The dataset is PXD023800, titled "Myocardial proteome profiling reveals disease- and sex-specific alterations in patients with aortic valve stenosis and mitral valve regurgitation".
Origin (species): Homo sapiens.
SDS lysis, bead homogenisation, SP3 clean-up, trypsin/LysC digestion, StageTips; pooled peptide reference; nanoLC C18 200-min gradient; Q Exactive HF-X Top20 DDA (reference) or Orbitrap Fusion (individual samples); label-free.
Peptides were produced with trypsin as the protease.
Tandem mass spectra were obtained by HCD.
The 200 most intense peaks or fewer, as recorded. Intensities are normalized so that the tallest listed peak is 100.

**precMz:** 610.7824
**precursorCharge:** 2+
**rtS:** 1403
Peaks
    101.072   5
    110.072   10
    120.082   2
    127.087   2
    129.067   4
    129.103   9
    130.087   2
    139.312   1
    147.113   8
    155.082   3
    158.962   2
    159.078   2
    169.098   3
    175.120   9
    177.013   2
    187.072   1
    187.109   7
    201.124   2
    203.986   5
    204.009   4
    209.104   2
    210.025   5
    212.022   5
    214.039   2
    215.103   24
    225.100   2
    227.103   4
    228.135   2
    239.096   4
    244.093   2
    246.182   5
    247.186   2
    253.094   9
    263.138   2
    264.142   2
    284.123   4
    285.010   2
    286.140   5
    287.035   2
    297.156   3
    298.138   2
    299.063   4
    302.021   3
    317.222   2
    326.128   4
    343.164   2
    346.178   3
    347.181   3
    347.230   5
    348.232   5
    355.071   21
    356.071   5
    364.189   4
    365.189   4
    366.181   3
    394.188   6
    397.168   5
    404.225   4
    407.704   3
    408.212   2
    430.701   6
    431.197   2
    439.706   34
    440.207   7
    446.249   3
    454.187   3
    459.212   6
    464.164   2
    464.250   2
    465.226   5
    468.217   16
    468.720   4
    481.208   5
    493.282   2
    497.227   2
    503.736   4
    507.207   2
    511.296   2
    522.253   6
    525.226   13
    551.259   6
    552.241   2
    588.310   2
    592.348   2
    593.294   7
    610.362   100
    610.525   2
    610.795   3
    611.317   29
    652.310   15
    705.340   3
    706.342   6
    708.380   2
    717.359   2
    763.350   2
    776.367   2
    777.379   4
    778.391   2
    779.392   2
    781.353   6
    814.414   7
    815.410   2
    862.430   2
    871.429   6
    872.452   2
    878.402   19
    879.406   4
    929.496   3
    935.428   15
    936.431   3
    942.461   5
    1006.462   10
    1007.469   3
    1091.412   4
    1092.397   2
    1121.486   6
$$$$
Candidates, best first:
  VDAGPETM(ox)TQR [99%]
Molecular formula: C48H81N15O20S | Bond coverage: 9 of 10 | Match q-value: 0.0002 | Protein: Adenylate kinase isoenzyme 1 (AK1, P00568) | Position in protein: 118-128 | Observed mass: 1219.550 Da | Cleavage: one end was not made by the enzyme
Peak assignments:
m/z 175.120: y1
m/z 404.225: y3
m/z 551.259: y4
m/z 652.310: y5
m/z 781.353: y6
m/z 878.402: y7
m/z 439.706: y7++
m/z 935.428: y8
m/z 468.217: y8++
m/z 1006.462: y9
m/z 503.736: y9++
m/z 1121.486: y10
m/z 215.103: b2
m/z 286.140: b3
m/z 343.164: b4
m/z 588.310: y5-CH4SO
m/z 407.704: y7-CH4SO++
m/z 430.701: y7-H2O++
m/z 871.429: y8-CH4SO
m/z 459.212: y8-H2O++
m/z 942.461: y9-CH4SO
m/z 552.241: y10-H2O++
m/z 187.109: a2
m/z 244.093: int DAG
m/z 284.123: int GPE
m/z 101.072: immonium Q
m/z 440.207: y7++ M+1
m/z 468.720: y8++ M+1
m/z 879.406: y7 M+1
m/z 936.431: y8 M+1
m/z 1007.469: y9 M+1